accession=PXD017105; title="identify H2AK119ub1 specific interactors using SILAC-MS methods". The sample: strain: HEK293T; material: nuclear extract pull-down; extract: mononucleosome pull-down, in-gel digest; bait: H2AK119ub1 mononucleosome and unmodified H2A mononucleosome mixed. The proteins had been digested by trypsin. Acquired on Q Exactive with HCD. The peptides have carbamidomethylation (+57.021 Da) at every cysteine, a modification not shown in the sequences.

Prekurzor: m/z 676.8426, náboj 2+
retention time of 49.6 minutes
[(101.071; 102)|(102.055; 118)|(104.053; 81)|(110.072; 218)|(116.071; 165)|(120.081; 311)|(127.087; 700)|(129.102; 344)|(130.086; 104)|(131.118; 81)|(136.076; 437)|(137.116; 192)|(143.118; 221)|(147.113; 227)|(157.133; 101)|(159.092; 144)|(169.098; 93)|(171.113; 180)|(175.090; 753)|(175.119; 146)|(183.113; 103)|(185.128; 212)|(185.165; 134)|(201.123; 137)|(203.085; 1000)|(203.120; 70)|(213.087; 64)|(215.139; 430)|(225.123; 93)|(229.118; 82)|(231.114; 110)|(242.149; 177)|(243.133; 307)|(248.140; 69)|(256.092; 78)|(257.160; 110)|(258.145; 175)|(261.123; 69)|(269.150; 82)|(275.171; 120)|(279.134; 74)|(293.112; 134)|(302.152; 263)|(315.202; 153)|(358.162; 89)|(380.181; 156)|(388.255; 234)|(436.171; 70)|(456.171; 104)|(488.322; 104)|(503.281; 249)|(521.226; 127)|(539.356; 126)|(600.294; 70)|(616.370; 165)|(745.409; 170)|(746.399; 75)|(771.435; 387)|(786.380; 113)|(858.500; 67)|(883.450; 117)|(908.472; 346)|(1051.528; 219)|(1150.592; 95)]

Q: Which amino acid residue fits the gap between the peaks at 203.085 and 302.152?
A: They sit 99.067 apart, and that matches valine (V) (residue mass 99.068).

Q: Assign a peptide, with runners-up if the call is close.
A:
1. AMVE[Methyl]YEIDLQK (prob. 0.90)

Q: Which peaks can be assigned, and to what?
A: {"147.113": "y1", "275.171": "y2", "388.255": "y3", "503.281": "y4", "616.370": "y5", "745.409": "y6", "908.472": "y7", "1051.528": "y8", "1150.592": "y9", "203.085": "b2", "302.152": "b3", "129.102": "y1-H2O", "130.086": "y1-NH3", "257.160": "y2-H2O", "258.145": "y2-NH3", "175.090": "a2", "358.162": "internal EID", "436.171": "internal E[Methyl]YE", "521.226": "internal YEID", "101.071": "immonium Q", "102.055": "immonium E", "104.053": "immonium M", "136.076": "immonium Y"}

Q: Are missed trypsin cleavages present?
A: Zero missed sites.

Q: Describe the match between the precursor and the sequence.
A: The m/z calculates to 676.8420, so the error is +1.0 ppm.

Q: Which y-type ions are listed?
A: y1, y2, y3, y4, y5, y6, y7, y8 and y9.

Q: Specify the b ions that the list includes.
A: b2 and b3.